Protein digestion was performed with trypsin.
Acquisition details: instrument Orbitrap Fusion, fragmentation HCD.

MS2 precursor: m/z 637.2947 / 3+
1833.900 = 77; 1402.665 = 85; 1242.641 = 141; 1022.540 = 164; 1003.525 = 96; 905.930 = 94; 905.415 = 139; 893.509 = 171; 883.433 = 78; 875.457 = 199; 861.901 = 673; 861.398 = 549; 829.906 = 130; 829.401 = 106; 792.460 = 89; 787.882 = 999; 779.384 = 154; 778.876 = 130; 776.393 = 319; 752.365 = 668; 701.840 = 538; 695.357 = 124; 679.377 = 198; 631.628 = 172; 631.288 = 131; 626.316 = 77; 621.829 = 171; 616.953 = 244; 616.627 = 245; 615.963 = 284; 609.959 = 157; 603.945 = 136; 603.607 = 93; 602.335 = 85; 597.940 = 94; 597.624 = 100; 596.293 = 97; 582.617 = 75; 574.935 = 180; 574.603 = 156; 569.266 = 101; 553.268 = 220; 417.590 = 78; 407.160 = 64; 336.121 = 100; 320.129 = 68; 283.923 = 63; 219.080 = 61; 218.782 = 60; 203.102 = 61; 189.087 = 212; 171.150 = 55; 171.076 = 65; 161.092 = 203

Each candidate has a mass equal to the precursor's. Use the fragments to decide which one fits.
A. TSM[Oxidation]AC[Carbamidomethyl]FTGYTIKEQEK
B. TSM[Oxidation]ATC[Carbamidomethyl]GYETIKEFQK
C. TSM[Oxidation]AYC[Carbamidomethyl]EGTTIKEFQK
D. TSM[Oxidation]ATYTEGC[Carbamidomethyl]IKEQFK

Which one? B, TSM[Oxidation]ATC[Carbamidomethyl]GYETIKEFQK. Tally of matched b and y ions: 6 for A, 14 for B, 9 for C and 10 for D.

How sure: firm
Peak assignments:
  161.09 a2
  171.08 b2-H2O
  189.09 b2
  219.08 internal-M[Oxidation]A
  320.13 internal-M[Oxidation]AT
  336.12 b3
  407.16 b4
  574.60 y14+++
  574.94 y14+++ isotope
  603.61 y15+++
  603.95 y15+++ isotope
  615.96 precursor-CH4SO+++
  621.83 y10++
  631.29 precursor-H2O+++
  631.63 precursor-NH3+++
  679.38 y5
  701.84 y11++
  752.37 y12++
  778.88 y13-H2O++
  779.38 y13-H2O++ isotope
  787.88 y13++
  792.46 y6
  829.40 y14-CH4SO++
  829.91 y14-CH4SO++ isotope
  861.40 y14++
  861.90 y14++ isotope
  893.51 y7
  1022.54 y8
  1242.64 y10
  1402.67 y11